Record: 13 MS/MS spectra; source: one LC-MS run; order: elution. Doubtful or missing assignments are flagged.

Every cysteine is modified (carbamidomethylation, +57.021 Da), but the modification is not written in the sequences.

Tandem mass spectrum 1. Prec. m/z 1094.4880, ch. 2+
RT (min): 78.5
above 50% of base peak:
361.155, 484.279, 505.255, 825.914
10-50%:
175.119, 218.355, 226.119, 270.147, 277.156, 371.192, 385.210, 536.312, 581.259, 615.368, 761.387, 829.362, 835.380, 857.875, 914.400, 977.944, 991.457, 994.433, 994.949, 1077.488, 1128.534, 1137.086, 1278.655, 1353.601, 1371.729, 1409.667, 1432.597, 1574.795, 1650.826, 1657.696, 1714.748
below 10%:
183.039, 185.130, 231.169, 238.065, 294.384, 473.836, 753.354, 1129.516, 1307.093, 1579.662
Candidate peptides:
- SLCIGPEGDMHGVSAGDCAVR [good, 90%]
Cleavages seen: 9 of 20
Peak labels: y1 at 175.119, b3 at 361.155, y4 at 505.255, y16(2+) at 829.362, y8 at 835.380, y17(2+) at 857.875, y18(2+) at 914.400, y10 at 991.457, y19(2+) at 994.433, y11 at 1128.534, b13 at 1353.601, y16 at 1657.696, y17 at 1714.748

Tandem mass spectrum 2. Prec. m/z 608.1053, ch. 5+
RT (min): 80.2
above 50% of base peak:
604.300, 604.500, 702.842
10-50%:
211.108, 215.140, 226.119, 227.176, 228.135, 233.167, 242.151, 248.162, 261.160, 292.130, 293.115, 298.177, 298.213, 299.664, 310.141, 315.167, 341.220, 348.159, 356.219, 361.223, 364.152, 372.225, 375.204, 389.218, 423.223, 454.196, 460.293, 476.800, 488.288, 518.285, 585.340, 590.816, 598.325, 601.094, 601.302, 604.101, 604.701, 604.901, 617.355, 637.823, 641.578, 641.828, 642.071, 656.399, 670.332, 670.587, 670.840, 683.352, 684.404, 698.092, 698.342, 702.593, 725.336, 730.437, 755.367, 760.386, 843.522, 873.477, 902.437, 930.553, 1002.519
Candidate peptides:
- QVEDERTELEDHLQEEQNKVSHLTK at M+2 [tentative, 55%]
Peak labels: b2-NH3 at 211.108, b2 at 228.135, y2 at 248.162, b4-H2O at 454.196, y5 at 585.340, parent-H2O(5+) at 604.101, parent-NH3(5+) at 604.300, parent-NH3(5+) M+1 at 604.500, parent-NH3(5+) M+2 at 604.701, parent-NH3(5+) M+3 at 604.901, y17(3+) at 683.352, y6 at 684.404

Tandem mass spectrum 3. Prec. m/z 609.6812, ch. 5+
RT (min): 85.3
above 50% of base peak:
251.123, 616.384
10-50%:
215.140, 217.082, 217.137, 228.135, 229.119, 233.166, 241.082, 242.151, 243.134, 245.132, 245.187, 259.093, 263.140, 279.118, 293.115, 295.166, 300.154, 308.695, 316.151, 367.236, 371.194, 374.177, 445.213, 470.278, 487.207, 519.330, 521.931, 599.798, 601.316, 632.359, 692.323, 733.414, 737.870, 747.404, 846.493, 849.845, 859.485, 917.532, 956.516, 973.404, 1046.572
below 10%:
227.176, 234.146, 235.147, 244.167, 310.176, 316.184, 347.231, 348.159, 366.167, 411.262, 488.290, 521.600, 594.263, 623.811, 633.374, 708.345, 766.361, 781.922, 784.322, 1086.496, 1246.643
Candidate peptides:
- MFISDHEGHDNGTQEVEEEGWPPFKK at M+1 [good, 90%]
Cleavages seen: 9 of 25
Peak labels: a2 at 251.123, b2 at 279.118, y5(2+) at 308.695, internal ISD at 316.151, b6(2+) at 366.167, internal PPFK at 470.278, internal EVEE at 487.207, y4 at 519.330, b5 at 594.263, y5 at 616.384, y10(2+) at 623.811, y12(2+) at 737.870, b15(2+) at 849.845, y7 at 859.485

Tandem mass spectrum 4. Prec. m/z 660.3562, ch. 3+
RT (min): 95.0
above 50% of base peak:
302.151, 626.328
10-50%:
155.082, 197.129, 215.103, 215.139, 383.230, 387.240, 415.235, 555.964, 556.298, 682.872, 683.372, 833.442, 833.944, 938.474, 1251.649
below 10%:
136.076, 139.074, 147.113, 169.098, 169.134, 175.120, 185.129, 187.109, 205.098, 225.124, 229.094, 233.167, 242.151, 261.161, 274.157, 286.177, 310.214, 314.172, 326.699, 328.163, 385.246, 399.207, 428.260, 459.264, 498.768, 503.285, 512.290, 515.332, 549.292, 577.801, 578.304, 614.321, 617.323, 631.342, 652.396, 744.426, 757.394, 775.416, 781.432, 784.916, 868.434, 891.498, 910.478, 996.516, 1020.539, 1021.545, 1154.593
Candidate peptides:
- VDVPGFLPGTSQEHGGIIR [firm, 99%]
Cleavages seen: 12 of 18
Peak labels: internal PG at 155.082, internal VP-CO at 169.134, y1 at 175.120, a2 at 187.109, internal VP at 197.129, internal GF at 205.098, b2 at 215.103, internal FL-CO at 233.167, internal FL at 261.161, a3 at 286.177, internal PGF at 302.151, b3 at 314.172, y6(2+) at 326.699, internal PGFL at 415.235, y9(2+) at 498.768, internal PGFLP at 512.290, y5 at 515.332, y10(2+) at 549.292, y16(3+) at 555.964, y16(3+) M+1 at 556.298, y11(2+) at 577.801, y11(2+) M+1 at 578.304, y12-H2O(2+) at 617.323, y12(2+) at 626.328, y6 at 652.396, y13(2+) at 682.872, y13(2+) M+1 at 683.372, y7 at 781.432, y15(2+) at 784.916, y16(2+) at 833.442, y16(2+) M+1 at 833.944, y9 at 996.516, y11 at 1154.593, y12 at 1251.649

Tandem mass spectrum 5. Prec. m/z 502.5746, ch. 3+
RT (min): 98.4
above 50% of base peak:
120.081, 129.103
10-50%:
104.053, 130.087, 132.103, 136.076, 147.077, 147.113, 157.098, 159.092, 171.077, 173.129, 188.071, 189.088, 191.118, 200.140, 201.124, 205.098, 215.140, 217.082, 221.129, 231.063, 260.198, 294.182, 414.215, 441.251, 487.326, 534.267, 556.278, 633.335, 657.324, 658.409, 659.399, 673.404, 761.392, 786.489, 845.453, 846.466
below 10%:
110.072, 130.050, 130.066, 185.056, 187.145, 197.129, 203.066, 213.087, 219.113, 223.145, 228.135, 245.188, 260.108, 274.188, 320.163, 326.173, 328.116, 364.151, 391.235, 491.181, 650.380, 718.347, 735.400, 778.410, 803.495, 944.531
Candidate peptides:
- VKYPDDMTDFFK [firm, 99%]
Cleavages seen: 7 of 11
Peak labels: immonium M at 104.053, immonium F at 120.081, y1-H2O at 129.103, y1-NH3 at 130.087, immonium Y at 136.076, y1 at 147.113, y3(2+) at 221.129, y2 at 294.182, y5-H2O(2+) at 320.163, internal PDD at 328.116, internal TDF at 364.151, b3 at 391.235, y3 at 441.251, internal YPDD at 491.181, y4 at 556.278, y5 at 657.324, b6 at 718.347

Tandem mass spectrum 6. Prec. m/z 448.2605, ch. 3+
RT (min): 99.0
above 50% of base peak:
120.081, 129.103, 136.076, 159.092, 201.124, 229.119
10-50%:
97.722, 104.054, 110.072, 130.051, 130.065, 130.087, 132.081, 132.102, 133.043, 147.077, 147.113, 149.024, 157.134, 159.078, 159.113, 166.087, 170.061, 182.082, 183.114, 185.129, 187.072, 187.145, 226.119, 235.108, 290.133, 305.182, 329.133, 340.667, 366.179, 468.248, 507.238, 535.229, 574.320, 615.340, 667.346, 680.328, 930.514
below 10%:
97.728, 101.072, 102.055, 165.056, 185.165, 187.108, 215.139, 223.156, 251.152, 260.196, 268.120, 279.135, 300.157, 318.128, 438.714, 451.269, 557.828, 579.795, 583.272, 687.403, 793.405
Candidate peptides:
- LDALDKLADQLK [firm, 99%]
Cleavages seen: 7 of 11
Peak labels: immonium Q at 101.072, y1-H2O at 129.103, y1-NH3 at 130.087, y1 at 147.113, a2 at 201.124, b2 at 229.119, y2 at 260.196, b3 at 300.157, y10(2+) at 557.828, y5 at 574.320, y11(2+) at 615.340, y6 at 687.403

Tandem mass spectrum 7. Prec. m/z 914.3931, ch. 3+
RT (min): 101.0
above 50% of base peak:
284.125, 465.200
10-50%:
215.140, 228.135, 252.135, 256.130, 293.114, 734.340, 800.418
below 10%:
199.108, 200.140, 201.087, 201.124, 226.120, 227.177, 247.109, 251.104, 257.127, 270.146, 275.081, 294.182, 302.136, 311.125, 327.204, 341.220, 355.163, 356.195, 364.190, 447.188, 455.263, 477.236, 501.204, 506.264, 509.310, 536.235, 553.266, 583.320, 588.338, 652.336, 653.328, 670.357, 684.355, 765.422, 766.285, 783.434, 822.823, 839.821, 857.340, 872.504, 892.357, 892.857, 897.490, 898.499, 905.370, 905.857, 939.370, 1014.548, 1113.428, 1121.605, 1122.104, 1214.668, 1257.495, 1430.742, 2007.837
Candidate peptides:
- AEITCHDNGDGSCNISYLPTAPGEY [good, 85%]
Cleavages seen: 9 of 24
Peak labels: b2 at 201.087, internal APG at 226.120, internal PTA-H2O at 252.135, internal PTA at 270.146, internal PGE at 284.125, y2-H2O at 293.114, y2 at 311.125, internal APGE at 355.163, internal ISY at 364.190, y4-H2O at 447.188, y4 at 465.200, y5 at 536.235, internal PTAPGE at 553.266, y7 at 734.340, b14(2+) at 766.285, b15(2+) at 822.823, b16-H2O(2+) at 857.340, b17-NH3(2+) at 939.370, b10 at 1113.428, b12 at 1257.495, b18 at 2007.837

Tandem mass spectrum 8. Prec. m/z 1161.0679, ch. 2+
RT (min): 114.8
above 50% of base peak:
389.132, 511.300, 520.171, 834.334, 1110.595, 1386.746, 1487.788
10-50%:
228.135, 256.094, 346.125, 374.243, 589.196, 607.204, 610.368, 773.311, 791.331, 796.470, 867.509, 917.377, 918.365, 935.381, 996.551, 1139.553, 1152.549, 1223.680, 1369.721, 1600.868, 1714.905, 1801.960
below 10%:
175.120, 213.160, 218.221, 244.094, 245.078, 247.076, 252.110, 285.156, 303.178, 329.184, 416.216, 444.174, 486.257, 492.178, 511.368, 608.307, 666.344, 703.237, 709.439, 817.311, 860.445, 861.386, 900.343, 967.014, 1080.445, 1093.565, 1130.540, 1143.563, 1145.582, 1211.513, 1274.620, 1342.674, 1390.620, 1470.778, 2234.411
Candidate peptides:
- [+43.0058]-TEDMSNLTYLNEASVVHNLK [good, 90%]
Cleavages seen: 15 of 19
Peak labels: internal NL at 228.135, internal NE at 244.094, internal ED at 245.078, internal DM at 247.076, internal HN at 252.110, b2-H2O at 256.094, internal NLT at 329.184, y3 at 374.243, b3 at 389.132, internal SNLT at 416.216, a4 at 492.178, y4 at 511.300, b4 at 520.171, b5-H2O at 589.196, b5 at 607.204, y5 at 610.368, b6-H2O at 703.237, y6 at 709.439, y7 at 796.470, b7-NH3 at 817.311, b7 at 834.334, y8 at 867.509, b8-H2O at 917.377, b8-NH3 at 918.365, b8 at 935.381, y9 at 996.551, b9-H2O at 1080.445, y10-NH3 at 1093.565, y10 at 1110.595, parent-NH3(2+) at 1152.549, y11 at 1223.680, y12-NH3 at 1369.721, y12 at 1386.746, y13-NH3 at 1470.778, y13 at 1487.788, y14 at 1600.868, y15 at 1714.905, y16 at 1801.960

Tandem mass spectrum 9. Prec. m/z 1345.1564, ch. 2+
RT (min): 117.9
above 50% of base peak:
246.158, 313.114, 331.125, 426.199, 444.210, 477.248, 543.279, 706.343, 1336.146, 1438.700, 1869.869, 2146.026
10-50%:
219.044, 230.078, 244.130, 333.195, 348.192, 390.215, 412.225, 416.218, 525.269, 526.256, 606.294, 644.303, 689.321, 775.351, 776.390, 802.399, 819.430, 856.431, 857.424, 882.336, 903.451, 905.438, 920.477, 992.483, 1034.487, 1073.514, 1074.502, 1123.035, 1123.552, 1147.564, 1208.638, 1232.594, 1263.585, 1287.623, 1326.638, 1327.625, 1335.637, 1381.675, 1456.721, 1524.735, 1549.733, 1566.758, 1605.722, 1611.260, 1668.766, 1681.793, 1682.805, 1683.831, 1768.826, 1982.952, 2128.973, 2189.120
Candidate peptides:
- NN[+0.9840]TLVYLTSDQGPHLEEGLESGWK at M+1 [fair, 80%]
- N[+0.9840]NTLVYLTSDQGPHLEEGLESGWK at M+1 [speculative, 10%]
Peak labels under the best match: b2 at 230.078, b3-H2O at 313.114, b3 at 331.125, y2 at 333.195, y3 at 390.215, a4 at 416.218, b4-H2O at 426.199, b4 at 444.210, y4 at 477.248, b5-H2O at 525.269, b5-NH3 at 526.256, b5 at 543.279, y5 at 606.294, b6-NH3 at 689.321, b6 at 706.343, y7 at 776.390, b7-NH3 at 802.399, b7 at 819.430, b8-NH3 at 903.451, y8 at 905.438, b8 at 920.477, y9 at 1034.487, y19(2+) at 1073.514, y20(2+) at 1123.035, y10 at 1147.564, b11-H2O at 1232.594, y23(2+) at 1287.623, parent-H2O(2+) at 1335.637, parent-NH3(2+) at 1336.146, y12 at 1381.675, y13 at 1438.700, y14-NH3 at 1549.733, y14 at 1566.758, y15 at 1681.793, y15 M+1 at 1682.805, y16 at 1768.826, y17 at 1869.869, y18 at 1982.952, y19-NH3 at 2128.973, y19 at 2146.026

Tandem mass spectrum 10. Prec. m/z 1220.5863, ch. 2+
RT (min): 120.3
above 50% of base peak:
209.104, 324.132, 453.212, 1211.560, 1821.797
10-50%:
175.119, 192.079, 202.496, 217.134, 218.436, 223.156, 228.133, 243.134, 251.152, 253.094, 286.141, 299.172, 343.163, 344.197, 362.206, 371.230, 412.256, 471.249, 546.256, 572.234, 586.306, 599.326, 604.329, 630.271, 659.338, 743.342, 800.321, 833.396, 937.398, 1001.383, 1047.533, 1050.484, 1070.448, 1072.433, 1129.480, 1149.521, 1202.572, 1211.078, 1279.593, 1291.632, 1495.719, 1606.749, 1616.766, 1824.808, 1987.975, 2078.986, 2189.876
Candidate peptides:
- HLSDHMSELVENTLNDLEQSK at M+1 [good, 90%]
Cleavages seen: 9 of 20
Peak labels: a2 at 223.156, b2 at 251.152, internal VEN at 343.163, y3-H2O at 344.197, y3 at 362.206, b4 at 453.212, internal ELVE at 471.249, y5 at 604.329, y7 at 833.396, b8 at 937.398, y9 at 1047.533, b9 at 1050.484, b10 at 1149.521, parent-H2O(2+) at 1211.078, parent-NH3(2+) at 1211.560, b14 at 1606.749

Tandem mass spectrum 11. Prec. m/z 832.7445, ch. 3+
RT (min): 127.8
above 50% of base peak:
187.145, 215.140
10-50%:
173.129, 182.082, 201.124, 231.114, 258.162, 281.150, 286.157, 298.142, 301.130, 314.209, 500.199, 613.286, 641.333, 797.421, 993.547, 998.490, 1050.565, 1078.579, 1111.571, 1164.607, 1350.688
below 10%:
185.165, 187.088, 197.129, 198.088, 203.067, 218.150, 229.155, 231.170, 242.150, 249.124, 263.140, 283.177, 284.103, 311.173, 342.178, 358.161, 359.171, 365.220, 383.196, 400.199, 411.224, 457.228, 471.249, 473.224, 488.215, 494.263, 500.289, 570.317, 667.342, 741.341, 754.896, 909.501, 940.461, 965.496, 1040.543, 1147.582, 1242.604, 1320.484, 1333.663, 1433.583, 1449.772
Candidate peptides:
- SDPAEIQKEIMTNGPVEGAFTVY [good, 90%]
Cleavages seen: 9 of 22
Peak labels: y1 at 182.082, b2 at 203.067, y2-H2O at 263.140, y2 at 281.150, b5 at 500.199, b6 at 613.286, b7 at 741.341, b9 at 998.490, b10 at 1111.571, y21(2+) at 1147.582, b11 at 1242.604

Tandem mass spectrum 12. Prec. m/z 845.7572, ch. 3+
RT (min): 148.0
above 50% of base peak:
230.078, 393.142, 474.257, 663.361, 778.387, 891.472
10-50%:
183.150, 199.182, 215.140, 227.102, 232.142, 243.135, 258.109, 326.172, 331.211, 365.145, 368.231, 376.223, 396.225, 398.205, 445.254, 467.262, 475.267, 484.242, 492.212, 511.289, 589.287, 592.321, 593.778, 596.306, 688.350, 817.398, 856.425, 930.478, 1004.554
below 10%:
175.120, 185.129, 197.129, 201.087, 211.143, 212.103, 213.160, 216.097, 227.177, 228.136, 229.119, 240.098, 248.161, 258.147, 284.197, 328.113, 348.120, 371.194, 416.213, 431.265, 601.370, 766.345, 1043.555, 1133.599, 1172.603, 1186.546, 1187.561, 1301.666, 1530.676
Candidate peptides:
- AGGPIAEM[+15.9949]LDNTSQEILDAFNVGR at M+1 [firm, 99%]
Cleavages seen: 15 of 23
Peak labels: y1 at 175.120, internal GGP at 212.103, y2 at 232.142, y3 at 331.211, a5 at 368.231, internal QEI at 371.194, b5 at 396.225, y4 at 445.254, b6 at 467.262, y5 at 592.321, b7 at 596.306, y6 at 663.361, y7 at 778.387, b9 at 856.425, y8 at 891.472, y9 at 1004.554, y10 at 1133.599, b12 at 1186.546, b15 at 1530.676

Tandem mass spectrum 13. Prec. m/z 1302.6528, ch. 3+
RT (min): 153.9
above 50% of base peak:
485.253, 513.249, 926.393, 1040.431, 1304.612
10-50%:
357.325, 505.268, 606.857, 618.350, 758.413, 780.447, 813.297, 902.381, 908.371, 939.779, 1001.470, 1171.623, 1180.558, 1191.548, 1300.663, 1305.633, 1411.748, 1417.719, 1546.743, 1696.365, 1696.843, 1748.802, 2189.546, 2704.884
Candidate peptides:
- FDLHPSTAIDSILSKEDCTLIEILDEDDVLQETK at M+3 [tentative, 60%]
Peak labels: a4 at 485.253, y4 at 505.268, b4 at 513.249, y5 at 618.350, y10 at 1191.548, y12 at 1417.719, y13 at 1546.743

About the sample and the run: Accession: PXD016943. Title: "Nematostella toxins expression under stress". The sample was sourced from Nematostella vectensis. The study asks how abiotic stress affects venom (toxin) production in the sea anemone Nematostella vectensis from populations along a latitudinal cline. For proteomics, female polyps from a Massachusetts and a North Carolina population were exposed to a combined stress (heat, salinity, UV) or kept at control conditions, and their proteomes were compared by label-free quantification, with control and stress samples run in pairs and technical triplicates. The sample: material: whole polyps (3 females pooled); strain: North Carolina population; treatment: control (20 °C, normal conditions). Cleaved with trypsin. Run on Q Exactive, fragmented with HCD.